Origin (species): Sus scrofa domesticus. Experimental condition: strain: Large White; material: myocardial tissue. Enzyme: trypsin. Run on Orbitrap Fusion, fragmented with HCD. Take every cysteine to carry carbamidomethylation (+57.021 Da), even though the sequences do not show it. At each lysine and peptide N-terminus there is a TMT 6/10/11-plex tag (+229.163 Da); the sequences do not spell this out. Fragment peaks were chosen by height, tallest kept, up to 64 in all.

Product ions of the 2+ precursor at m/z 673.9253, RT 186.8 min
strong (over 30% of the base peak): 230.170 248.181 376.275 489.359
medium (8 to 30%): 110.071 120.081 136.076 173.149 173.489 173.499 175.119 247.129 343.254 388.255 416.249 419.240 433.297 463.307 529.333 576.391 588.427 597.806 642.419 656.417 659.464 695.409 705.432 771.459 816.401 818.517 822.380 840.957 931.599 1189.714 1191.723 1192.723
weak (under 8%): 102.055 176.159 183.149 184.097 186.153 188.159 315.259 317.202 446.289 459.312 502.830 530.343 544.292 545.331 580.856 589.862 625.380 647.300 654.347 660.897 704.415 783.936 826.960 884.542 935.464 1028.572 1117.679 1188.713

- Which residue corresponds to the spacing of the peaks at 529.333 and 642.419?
  The gap is 113.086, which matches leucine or isoleucine (L/I), residue mass 113.084.

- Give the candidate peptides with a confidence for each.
  WLLELSK (0.99)

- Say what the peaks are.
  102.055 (E immonium), 230.170 (cleaved tag), 376.275 (y1+), 388.255 (a1+), 416.249 (b1+), 463.307 (y2+), 529.333 (b2+), 576.391 (y3+), 642.419 (b3+), 705.432 (y4+), 771.459 (b4+), 818.517 (y5+), 884.542 (b5+), 931.599 (y6+)